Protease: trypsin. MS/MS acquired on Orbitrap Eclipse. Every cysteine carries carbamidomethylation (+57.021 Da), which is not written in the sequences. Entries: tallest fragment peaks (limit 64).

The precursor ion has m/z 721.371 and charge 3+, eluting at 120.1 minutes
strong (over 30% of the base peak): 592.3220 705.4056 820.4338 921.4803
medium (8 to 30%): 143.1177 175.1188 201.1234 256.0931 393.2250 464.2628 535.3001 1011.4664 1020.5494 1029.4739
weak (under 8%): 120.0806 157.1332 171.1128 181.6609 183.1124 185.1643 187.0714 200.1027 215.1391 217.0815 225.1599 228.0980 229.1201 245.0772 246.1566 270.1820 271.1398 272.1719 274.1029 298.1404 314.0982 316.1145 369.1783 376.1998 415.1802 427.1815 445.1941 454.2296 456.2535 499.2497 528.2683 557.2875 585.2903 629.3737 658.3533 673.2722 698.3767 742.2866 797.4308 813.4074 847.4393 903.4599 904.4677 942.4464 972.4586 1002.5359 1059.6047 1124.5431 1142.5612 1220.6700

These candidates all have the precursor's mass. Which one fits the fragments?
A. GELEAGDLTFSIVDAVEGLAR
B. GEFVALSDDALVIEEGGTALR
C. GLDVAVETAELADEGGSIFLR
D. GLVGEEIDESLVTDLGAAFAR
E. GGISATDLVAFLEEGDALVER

Option D.

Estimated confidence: 0.99
Annotated peaks:
F immonium: 120.0806
a2: 143.1177
b2: 171.1128
y1: 175.1188
int(SL-H2O): 183.1124
int(GE): 187.0714
int(GAA): 200.1027
int(SL): 201.1234
int(ES): 217.0815
int(ID): 229.1201
int(DE): 245.0772
y2: 246.1566
b3: 270.1820
int(GEE): 316.1145
y3-NH3: 376.1998
y3: 393.2250
int(VGEE): 415.1802
int(IDES): 445.1941
y4: 464.2628
y5: 535.3001
b6: 585.2903
y6: 592.3220
b7: 698.3767
y7: 705.4056
b8: 813.4074
y8: 820.4338
y9: 921.4803
b9: 942.4464
y10-H2O: 1002.5359
b10-H2O: 1011.4664
y10: 1020.5494
b10: 1029.4739
b11-H2O: 1124.5431
b11: 1142.5612
y12: 1220.6700